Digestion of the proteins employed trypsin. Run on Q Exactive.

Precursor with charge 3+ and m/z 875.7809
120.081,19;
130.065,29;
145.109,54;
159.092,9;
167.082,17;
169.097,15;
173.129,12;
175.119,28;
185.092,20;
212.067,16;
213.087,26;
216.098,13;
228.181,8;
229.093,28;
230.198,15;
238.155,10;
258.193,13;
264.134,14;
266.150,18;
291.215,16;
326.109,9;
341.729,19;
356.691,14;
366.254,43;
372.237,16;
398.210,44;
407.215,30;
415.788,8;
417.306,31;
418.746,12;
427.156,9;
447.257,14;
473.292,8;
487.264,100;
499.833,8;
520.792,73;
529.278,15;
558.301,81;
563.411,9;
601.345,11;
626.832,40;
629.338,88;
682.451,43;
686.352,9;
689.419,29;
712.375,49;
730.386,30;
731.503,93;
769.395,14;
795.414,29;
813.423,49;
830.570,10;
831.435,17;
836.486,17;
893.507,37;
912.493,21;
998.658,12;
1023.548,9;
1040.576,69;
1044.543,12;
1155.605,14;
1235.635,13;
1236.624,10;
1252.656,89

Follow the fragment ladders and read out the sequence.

The precursor at m/z 875.7809, charge 3+, has a neutral mass of 2624.321 Da.

Reading from the C-terminal end, the y series starts at water plus a proton (19.018):
y1 175.119: +156.101 = R
y? 689.419: +514.300 = an unassigned stretch
y? 836.486: +147.067 = F
y? 893.507: +57.021 = G
y? 1040.576: +147.069 = F
y? 1155.605: +115.029 = D
y? 1252.656: +97.051 = P
From the last y ion up to MH+: 1372.67 = an unassigned stretch

From a start of one proton (1.007), the b ions read from the N-terminal end:
b1 258.193: +257.186 = L/I with the terminal +144.10
b? 372.237: +114.044 = a mass that would fit N, or G + G
b? 487.264: +115.027 = D
b? 558.301: +71.037 = A
b? 629.338: +71.037 = A
b? 730.386: +101.048 = T
b? 831.435: +101.049 = T
b? 1044.543: +213.108 = tentatively G + R, or N + V, order unknown

Joining the ladders at b 1044.543 and y 1252.656: 329.14 = an unassigned stretch

Result: (+144.10)-L<114.044>DAATT<213.108><329.14>PDFGF<514.300>R, incomplete where a mass is shown. I and L are not distinguished.

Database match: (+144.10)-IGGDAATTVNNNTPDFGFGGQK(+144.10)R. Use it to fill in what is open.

114.044: GG, 114.043 by calculation
213.108: VN, 213.111 by calculation
329.14: NNT, 329.134 by calculation
514.300: GGQK(+144.10), 514.299 by calculation
Calculated mass 2624.319 Da; observed 2624.321 Da.

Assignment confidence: 99%
Peak identities: b4 487.264 | y10 1252.656 | b6 629.338 | b5 558.301 | y8++ 520.792 | y8 1040.576 | tag ion 145.109 | b7-H2O 712.375 | b8-H2O 813.423 | y10++ 626.832 | y7 893.507 | b7 730.386 | y5 689.419 | internal-NN 229.093 | y1 175.119 | internal-PD 213.087 | b9-H2O 912.493 | internal-PD-CO 185.092 | F immonium 120.081 | y6 836.486 | b8 831.435 | b3 372.237 | a1 230.198 | y9 1155.605 | y7++ 447.257 | y10-NH3 1235.635 | internal-NT 216.098 | b1 258.193 | b10 1044.543 | y6++ 418.746 | a6 601.345 | y8-NH3 1023.548